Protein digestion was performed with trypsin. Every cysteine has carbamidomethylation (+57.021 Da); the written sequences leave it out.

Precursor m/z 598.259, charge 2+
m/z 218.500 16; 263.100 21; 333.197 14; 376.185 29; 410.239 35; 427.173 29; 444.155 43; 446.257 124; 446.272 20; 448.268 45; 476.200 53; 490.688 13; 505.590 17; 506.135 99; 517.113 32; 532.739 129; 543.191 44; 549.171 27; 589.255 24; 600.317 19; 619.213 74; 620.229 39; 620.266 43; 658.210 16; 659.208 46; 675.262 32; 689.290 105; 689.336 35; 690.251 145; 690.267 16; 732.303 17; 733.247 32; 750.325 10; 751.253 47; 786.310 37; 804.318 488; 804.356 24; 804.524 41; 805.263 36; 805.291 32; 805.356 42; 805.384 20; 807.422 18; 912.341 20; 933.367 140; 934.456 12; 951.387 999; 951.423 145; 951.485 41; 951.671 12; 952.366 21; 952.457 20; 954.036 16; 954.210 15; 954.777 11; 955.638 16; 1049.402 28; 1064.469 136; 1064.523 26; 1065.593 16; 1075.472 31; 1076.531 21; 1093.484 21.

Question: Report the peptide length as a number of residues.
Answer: The peptide has 9 residues.

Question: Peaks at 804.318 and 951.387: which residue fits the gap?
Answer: The difference is 147.069, which corresponds to phenylalanine (F), residue mass 147.068.

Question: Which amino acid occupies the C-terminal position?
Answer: That is lysine (K).

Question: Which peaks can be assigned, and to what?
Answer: 951.387: y7, 804.318: y6, 933.367: y7-H2O, 1064.469: y8, 532.739: y8 2+, 446.257: y4, 689.290: y5, 506.135: internal FDY[+79.9663], 619.213: internal LFDY[+79.9663], 476.200: y7 2+, 786.310: y6-H2O, 376.185: internal LFD, 1049.402: b8, 589.255: precursor-H2O 2+, 263.100: internal FD

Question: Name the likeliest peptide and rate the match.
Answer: MLFDY[+79.9663]LADK
ID confidence: 99%

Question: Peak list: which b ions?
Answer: b8.